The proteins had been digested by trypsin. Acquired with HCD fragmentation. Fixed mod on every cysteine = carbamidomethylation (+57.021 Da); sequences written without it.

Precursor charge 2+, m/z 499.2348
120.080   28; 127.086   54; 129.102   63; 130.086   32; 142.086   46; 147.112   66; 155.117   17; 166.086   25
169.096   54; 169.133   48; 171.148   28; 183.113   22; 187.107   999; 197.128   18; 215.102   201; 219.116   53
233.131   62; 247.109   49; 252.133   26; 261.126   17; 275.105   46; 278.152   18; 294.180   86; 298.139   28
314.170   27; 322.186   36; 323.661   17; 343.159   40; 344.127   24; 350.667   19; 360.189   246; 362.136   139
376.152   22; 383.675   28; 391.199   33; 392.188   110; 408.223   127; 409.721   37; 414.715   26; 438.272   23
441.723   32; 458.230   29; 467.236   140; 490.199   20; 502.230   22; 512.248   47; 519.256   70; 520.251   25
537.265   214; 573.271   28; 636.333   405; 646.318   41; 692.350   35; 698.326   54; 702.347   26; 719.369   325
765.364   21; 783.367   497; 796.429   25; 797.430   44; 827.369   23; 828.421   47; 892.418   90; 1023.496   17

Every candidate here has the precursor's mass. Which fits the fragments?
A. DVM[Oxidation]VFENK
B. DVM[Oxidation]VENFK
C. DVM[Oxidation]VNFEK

DVM[Oxidation]VENFK, listed as B.

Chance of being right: 99%
Matched peaks:
* 187.11 = a2
* 783.37 = y6
* 636.33 = y5
* 719.37 = y6-CH4SO
* 360.19 = y6-CH4SO 2+
* 537.27 = y4
* 215.10 = b2
* 467.24 = prec-CH4SO 2+
* 362.14 = b3
* 408.22 = y3
* 392.19 = y6 2+
* 294.18 = y2
* 519.26 = y4-H2O
* 147.11 = y1
* 129.10 = y1-H2O
* 219.12 = int. VM[Oxidation]-CO
* 247.11 = int. VM[Oxidation]
* 343.16 = int. VEN
* 409.72 = y7-CH4SO 2+
* 391.20 = y3-NH3
* 130.09 = y1-NH3
* 441.72 = y7 2+
* 383.68 = y6-NH3 2+
* 298.14 = b3-CH4SO
* 120.08 = Imm-F
* 344.13 = b3-H2O
* 376.15 = int. M[Oxidation]VE
* 765.36 = y6-H2O